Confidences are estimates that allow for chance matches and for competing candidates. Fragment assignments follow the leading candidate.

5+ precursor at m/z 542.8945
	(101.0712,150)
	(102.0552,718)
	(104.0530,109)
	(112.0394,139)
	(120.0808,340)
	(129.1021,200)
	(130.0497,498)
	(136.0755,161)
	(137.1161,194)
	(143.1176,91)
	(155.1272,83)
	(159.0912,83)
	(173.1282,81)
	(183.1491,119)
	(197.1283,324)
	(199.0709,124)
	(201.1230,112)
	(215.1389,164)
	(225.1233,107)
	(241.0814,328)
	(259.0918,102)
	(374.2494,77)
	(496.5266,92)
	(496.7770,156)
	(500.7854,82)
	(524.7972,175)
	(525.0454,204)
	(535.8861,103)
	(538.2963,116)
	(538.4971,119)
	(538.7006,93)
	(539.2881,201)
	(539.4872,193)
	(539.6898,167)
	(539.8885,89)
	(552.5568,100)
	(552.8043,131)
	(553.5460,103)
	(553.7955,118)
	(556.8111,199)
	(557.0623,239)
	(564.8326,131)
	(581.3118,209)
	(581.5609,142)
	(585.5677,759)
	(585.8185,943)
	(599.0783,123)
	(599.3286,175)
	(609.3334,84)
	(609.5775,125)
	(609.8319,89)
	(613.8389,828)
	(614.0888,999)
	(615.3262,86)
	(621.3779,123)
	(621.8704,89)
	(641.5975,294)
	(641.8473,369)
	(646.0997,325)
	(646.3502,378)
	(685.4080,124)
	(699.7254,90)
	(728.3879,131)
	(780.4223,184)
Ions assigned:
374.2494	y3
500.7854	y8^2+
564.8326	y9^2+
621.3779	y10^2+
685.4080	y11^2+
780.4223	y19^3+
130.0497	b1
259.0918	b2
129.1021	y1-H2O
241.0814	b2-H2O
102.0552	a1
539.2881	precursor-H2O^5+
539.4872	precursor-NH3^5+
101.0712	imm(Q)
539.6898	precursor-NH3^5+ 13C
539.8885	precursor-NH3^5+ 13C2
Best hit: [Acetyl]-SELDQLRQEAEQLKNQIRDARK
Confidence: 90%
Elemental formula: C112H192N38O40
Theoretical neutral mass: 2709.4158 Da
Error: +7.5 ppm
Protein: Guanine nucleotide-binding protein G(I)/G(S)/G(T) subunit beta-1 (GNB1, P62873)
Residues: 2-23
Taxon: Homo sapiens
Order not fixed by the main ion series: D4-E11, N15-D19, A20-K22

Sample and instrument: organism=Homo sapiens. Sample details: material: breast tumour tissue (FFPE) spiked with super-SILAC mix. The proteins underwent trypsin digestion. Fragment ions were generated by HCD.